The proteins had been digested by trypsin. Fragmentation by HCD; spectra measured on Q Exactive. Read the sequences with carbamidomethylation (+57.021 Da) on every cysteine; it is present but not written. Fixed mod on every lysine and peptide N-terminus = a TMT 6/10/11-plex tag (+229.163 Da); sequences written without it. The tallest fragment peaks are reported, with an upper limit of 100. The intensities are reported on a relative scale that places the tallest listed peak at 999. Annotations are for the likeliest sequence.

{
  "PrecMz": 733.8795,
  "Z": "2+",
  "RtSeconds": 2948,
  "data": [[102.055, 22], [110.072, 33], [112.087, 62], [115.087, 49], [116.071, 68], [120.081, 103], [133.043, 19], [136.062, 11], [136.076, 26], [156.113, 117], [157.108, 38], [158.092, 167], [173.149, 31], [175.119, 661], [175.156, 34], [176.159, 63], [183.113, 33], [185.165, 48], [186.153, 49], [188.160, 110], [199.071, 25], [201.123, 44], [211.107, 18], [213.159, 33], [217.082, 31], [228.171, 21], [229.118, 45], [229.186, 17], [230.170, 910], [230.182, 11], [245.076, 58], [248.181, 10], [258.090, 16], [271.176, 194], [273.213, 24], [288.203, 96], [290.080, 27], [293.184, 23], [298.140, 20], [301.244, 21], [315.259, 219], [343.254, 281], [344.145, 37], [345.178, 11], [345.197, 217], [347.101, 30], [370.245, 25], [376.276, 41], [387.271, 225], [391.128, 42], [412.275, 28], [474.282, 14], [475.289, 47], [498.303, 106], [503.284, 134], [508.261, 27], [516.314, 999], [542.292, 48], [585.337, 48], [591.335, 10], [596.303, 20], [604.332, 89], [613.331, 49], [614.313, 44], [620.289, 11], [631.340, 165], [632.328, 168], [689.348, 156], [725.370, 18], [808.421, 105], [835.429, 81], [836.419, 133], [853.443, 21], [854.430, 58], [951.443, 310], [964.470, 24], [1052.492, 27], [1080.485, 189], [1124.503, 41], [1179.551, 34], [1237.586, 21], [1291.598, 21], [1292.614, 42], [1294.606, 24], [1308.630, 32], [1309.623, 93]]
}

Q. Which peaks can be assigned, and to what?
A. y1 +R at 175.12, y2 +L at 288.20, y3 +V at 387.27, y4 +E at 516.31, y5 +N[Deamidated] at 631.34, y7 +GF at 835.43, y8 +E at 964.47, y9 +C at 1124.50, b1 +L at 343.25, b2 +C at 503.28, b3 +E at 632.33, b4 +G at 689.35, b5 +F at 836.42, b6 +N[Deamidated] at 951.44, b7 +E at 1080.49, b8 +V at 1179.55, y1-H2O at 157.11, y1-NH3 at 158.09, y2-NH3 at 271.18, y3-NH3 at 370.25, y4-H2O at 498.30, y5-H2O at 613.33, b3-H2O at 614.31, a1 at 315.26, a2 at 475.29, a3 at 604.33, a5 at 808.42, a7 at 1052.49, precursor-NH3 2+ at 725.37, int VL-CO at 185.17, int EV-CO at 201.12, int EV-H2O at 211.11, int VL at 213.16, int N[Deamidated]E-CO at 217.08, int EV at 229.12, int N[Deamidated]E at 245.08, int CE at 290.08, int N[Deamidated]EV at 344.15, int CEG at 347.10, Imm-E at 102.06, Imm-R-NH3 at 112.09, Imm-F at 120.08, Imm-C(cam) at 133.04, tag ion at 230.17

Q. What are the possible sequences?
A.
* LCEGFN[Deamidated]EVLR, probability 99%

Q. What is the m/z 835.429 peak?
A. The m/z 835.429 peak is y7, meaning the last 7 residues (GFNEVLR), charge 1+.

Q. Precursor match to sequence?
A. The computed m/z is 733.8792; the error is therefore +0.4 ppm.